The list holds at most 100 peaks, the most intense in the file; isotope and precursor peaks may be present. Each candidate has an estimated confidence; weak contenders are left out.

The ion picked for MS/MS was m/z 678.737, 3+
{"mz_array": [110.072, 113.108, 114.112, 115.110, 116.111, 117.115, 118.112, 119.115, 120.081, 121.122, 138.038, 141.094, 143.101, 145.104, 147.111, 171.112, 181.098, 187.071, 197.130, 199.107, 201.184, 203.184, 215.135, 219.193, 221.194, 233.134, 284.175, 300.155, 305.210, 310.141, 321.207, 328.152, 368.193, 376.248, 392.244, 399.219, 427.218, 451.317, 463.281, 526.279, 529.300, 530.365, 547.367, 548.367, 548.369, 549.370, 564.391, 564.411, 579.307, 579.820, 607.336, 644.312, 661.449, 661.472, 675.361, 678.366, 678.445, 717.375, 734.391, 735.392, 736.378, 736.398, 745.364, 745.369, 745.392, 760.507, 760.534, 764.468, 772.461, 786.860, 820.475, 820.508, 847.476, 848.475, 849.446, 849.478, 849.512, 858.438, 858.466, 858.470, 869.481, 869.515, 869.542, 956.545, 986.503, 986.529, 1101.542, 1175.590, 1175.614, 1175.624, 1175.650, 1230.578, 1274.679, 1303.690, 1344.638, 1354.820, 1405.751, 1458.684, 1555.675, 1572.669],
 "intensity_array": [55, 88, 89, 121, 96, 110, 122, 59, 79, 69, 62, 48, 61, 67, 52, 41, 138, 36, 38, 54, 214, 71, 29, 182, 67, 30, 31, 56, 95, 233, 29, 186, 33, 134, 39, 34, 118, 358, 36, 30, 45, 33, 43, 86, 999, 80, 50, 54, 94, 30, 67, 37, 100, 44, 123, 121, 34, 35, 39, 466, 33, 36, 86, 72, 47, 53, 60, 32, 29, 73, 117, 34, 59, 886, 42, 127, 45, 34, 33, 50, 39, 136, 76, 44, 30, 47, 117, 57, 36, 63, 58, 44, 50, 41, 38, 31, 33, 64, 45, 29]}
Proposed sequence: [+304.2054]-ASSGAGLPTEVVIPK[+304.2054] (0.99)
Modifications: an iTRAQ 8-plex tag on the N-terminus and an iTRAQ 8-plex tag on K15; Molecular formula: C77[13C]14H156N22[15N]2O27; Calculated mass: 2033.1982 Da; Matched intensity: 56%; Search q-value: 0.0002; Measured neutral mass: 2033.189 Da; Stretches of unproven order: S3-G4, A5-G6, P8-E10
What each peak is:
113.108 → tag reporter
114.112 → tag reporter
115.110 → tag reporter
116.111 → tag reporter
117.115 → tag reporter
118.112 → tag reporter
119.115 → tag reporter
121.122 → tag reporter
171.112 → internal GL
181.098 → internal PT-H2O
199.107 → internal PT
305.210 → tag ion
310.141 → internal PTE-H2O
328.152 → internal PTE
376.248 → b1
427.218 → internal PTEV
451.317 → y1
463.281 → b2
548.369 → y2
549.370 → y2 13C
607.336 → b4
661.449 → y3
717.375 → b6-H2O
735.392 → b6
736.398 → b6 13C
848.475 → b7
849.478 → b7 13C
1175.624 → b10
1274.679 → b11

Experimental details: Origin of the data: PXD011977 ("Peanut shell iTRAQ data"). organism=Arachis hypogaea. Sample details: run type: fraction series; material: shell; extract: high-pH reversed-phase peptide fraction; itraq channels: mixed treatment conditions. The digest was prepared with trypsin. Acquisition was done on TripleTOF 5600.